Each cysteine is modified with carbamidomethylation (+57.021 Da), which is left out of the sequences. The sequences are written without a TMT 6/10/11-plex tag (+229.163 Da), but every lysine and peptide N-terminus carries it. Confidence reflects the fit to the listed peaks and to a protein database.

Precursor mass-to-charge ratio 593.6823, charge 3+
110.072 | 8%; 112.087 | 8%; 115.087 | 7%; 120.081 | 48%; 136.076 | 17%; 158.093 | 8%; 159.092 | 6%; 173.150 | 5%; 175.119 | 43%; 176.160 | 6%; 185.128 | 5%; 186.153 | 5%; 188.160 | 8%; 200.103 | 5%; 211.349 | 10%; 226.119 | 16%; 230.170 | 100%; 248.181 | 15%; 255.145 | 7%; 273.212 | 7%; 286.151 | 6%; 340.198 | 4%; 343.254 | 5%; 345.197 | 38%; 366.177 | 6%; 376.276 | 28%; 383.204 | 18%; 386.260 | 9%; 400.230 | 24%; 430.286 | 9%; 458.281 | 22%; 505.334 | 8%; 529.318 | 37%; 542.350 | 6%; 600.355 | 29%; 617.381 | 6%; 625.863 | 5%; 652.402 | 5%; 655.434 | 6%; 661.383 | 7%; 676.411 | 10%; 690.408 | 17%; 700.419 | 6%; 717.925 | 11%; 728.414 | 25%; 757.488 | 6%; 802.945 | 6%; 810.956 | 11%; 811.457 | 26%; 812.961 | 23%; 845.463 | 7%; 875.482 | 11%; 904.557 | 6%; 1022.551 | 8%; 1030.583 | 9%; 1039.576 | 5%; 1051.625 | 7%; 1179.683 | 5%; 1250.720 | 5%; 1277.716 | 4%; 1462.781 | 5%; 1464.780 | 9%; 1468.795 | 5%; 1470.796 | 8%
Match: DLAAQFFKPQR (very strong)
Calculated mass: 1778.0245 Da | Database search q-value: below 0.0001 | Neutral mass: 1778.025 Da
Peaks accounted for:
110.072 | 8% "n/a"; 112.087 | 8% "R-NH3 immonium"; 115.087 | 7% "n/a"; 120.081 | 48% "F immonium"; 136.076 | 17% "n/a"; 158.093 | 8% "y(1)-NH3"; 159.092 | 6% "n/a"; 173.150 | 5% "n/a"; 175.119 | 43% "y(1)"; 176.160 | 6% "n/a"; 185.128 | 5% "int LA"; 186.153 | 5% "n/a"; 188.160 | 8% "n/a"; 200.103 | 5% "int AQ"; 211.349 | 10% "n/a"; 226.119 | 16% "int PQ"; 230.170 | 100% "tag ion"; 248.181 | 15% "n/a"; 255.145 | 7% "n/a"; 273.212 | 7% "n/a"; 286.151 | 6% "y(2)-NH3"; 340.198 | 4% "n/a"; 343.254 | 5% "n/a"; 345.197 | 38% "b(1)"; 366.177 | 6% "n/a"; 376.276 | 28% "n/a"; 383.204 | 18% "y(3)-NH3"; 386.260 | 9% "n/a"; 400.230 | 24% "y(3)"; 430.286 | 9% "a(2)"; 458.281 | 22% "b(2)"; 505.334 | 8% "int FK"; 529.318 | 37% "b(3)"; 542.350 | 6% "n/a"; 600.355 | 29% "b(4)"; 617.381 | 6% "n/a"; 625.863 | 5% "y(8)++"; 652.402 | 5% "int FFK"; 655.434 | 6% "n/a"; 661.383 | 7% "y(9)++"; 676.411 | 10% "n/a"; 690.408 | 17% "b(8)++"; 700.419 | 6% "a(5)"; 717.925 | 11% "y(10)++"; 728.414 | 25% "b(5)"; 757.488 | 6% "y(4)"; 802.945 | 6% "n/a"; 810.956 | 11% "n/a"; 811.457 | 26% "n/a"; 812.961 | 23% "n/a"; 845.463 | 7% "n/a"; 875.482 | 11% "b(6)"; 904.557 | 6% "y(5)"; 1022.551 | 8% "b(7)"; 1030.583 | 9% "n/a"; 1039.576 | 5% "n/a"; 1051.625 | 7% "y(6)"; 1179.683 | 5% "y(7)"; 1250.720 | 5% "y(8)"; 1277.716 | 4% "n/a"; 1462.781 | 5% "n/a"; 1464.780 | 9% "n/a"; 1468.795 | 5% "n/a"; 1470.796 | 8% "n/a"

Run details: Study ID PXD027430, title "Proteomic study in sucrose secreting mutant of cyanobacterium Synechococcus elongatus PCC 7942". Sample origin: Synechococcus elongatus PCC 7942 = FACHB-805. Experimental condition: strain: PCC 7942. Proteolysis was carried out with trypsin. The measurements were made on Q Exactive HF.